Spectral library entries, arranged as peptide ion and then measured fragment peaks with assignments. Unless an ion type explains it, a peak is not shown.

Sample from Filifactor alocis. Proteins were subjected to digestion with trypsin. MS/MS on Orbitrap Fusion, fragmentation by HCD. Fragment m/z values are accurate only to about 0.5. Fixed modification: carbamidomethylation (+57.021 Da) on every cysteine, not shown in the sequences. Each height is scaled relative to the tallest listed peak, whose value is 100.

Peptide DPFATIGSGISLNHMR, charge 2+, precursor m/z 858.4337
175.1 10 y1
213.0 15 b2
342.1 9 b3-18
360.2 29 b3
361.1 7 b3 iso1
413.1 7 b4-18
431.2 31 b4
514.1 35 b5-18
515.0 8 b5-18 iso1
532.1 36 b5
533.1 8 b5 iso1
627.4 18 b6-18
645.4 9 b6
679.0 7 y13^2
702.3 7 b7
752.3 6 y14^2
757.4 18 y6
789.3 7 b8
800.9 10 y15^2
927.4 23 y8
928.5 13 y8 iso1
997.6 7 y9-17
1014.5 29 y9
1071.4 100 y10
1072.4 58 y10 iso1
1184.5 44 y11
1185.5 33 y11 iso1
1285.5 33 y12
1286.6 21 y12 iso1
1356.6 14 y13
Confidence: secure

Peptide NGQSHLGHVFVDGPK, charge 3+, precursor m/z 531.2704
301.2 100 y3
416.1 70 y4 or b8^2
474.5 18 y13^3
506.1 22 b5-18
534.7 24 y10^2
603.5 56 y11^2
646.7 75 y12^2 or b12^2
662.3 72 y6
663.3 35 y6 iso1
739.7 40 y14^2
761.4 56 y7
762.3 27 y7 iso1
955.4 38 y9
956.4 24 y9 iso1
Confidence: secure

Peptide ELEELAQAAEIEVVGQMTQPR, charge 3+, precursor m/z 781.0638
175.0 9 y1
215.2 14 a2
243.0 10 b2
272.1 57 y2
372.3 16 b3
400.2 29 y3
501.4 34 y4
596.3 19 b5-18
614.3 28 b5
685.3 25 b6
760.5 29 y6
813.2 14 b7
817.3 100 y7
818.3 44 y7 iso1
884.3 20 b8
916.3 68 y8
917.2 29 y8 iso1
938.5 9 b9-17
1015.6 35 y9
1016.7 9 y9 iso1
1084.4 28 b10 or b20^2
1144.6 20 y10
1326.6 15 b12
Confidence: secure

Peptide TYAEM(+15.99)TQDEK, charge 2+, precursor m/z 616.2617
237.1 100 a2
258.1 8 y2-18
265.1 28 b2
276.1 7 y2
502.2 10 y4-17
767.2 14 y6
896.2 15 y7
897.3 11 y7 iso1
967.3 56 y8
968.2 34 y8 iso1
Confidence: secure

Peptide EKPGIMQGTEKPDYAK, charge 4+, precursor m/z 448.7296
147.1 49 y1
218.0 30 y2
240.1 72 b2-18
258.1 27 b2
297.1 22 y5^2
381.2 59 y3
476.3 23 y8^2
504.9 61 y9^2
507.2 93 b5-18
508.2 42 b5-18 iso1
525.3 33 b5
568.9 30 y10^2
575.3 20 y5-18
593.3 100 y5
594.2 18 y5 iso1
638.3 15 b6-18
639.3 20 b6-17
721.2 21 y6
850.4 14 y7
Confidence: secure

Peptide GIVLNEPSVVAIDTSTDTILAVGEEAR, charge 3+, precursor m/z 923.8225
171.1 14 b2
229.1 19 y2-17
246.1 12 y2
270.1 35 b3
383.3 10 b4
480.2 15 b5-17
561.2 56 y5
562.2 21 y5 iso1
609.2 10 b6-17
626.4 26 b6
660.2 69 y6
661.2 17 y6 iso1
714.2 10 y7-17
731.3 78 y7
732.3 31 y7 iso1
844.4 100 y8
845.3 34 y8 iso1
909.3 11 b9
954.4 14 b19-18^2
957.3 19 y9
958.4 13 y9 iso1
1008.3 18 b10
1058.5 17 y10
1059.5 9 y10 iso1
1079.4 18 b11
1080.6 9 b11 iso1
1156.6 10 y11-17
1173.4 20 y11
1174.5 24 b12-18
1175.5 10 b12-18 iso1
1192.6 13 b12
Confidence: secure